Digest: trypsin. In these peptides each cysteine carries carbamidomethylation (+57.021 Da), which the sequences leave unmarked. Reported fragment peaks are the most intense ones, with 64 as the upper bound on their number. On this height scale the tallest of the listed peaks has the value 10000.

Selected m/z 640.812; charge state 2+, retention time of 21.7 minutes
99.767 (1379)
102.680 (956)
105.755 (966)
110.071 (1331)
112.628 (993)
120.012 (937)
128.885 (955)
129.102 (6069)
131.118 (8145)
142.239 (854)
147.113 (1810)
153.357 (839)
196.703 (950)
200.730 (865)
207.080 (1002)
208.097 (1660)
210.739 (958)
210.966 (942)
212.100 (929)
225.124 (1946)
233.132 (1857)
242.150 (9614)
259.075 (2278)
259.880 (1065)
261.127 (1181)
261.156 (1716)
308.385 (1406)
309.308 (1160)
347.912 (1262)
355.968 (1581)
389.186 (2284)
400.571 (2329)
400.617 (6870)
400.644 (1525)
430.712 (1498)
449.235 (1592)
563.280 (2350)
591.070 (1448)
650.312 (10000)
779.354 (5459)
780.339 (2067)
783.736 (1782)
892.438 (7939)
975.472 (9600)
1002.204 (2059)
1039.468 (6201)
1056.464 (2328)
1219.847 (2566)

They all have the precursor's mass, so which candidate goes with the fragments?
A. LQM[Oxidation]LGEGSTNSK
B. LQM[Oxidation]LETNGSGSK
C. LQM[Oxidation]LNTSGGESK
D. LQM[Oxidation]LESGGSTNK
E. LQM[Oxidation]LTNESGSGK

The answer is D. The matched b and y ions number 7 for A, 7 for B, 6 for C, 10 for D and 6 for E.

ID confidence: 99%
Peaks accounted for: 129.102 -> y1-H2O; 147.113 -> y1; 225.124 -> b2-NH3; 242.150 -> b2; 261.156 -> y2; 389.186 -> b3; 449.235 -> y4; 563.280 -> y6; 650.312 -> y7; 779.354 -> y8; 892.438 -> y9; 975.472 -> y10-CH4SO; 1039.468 -> y10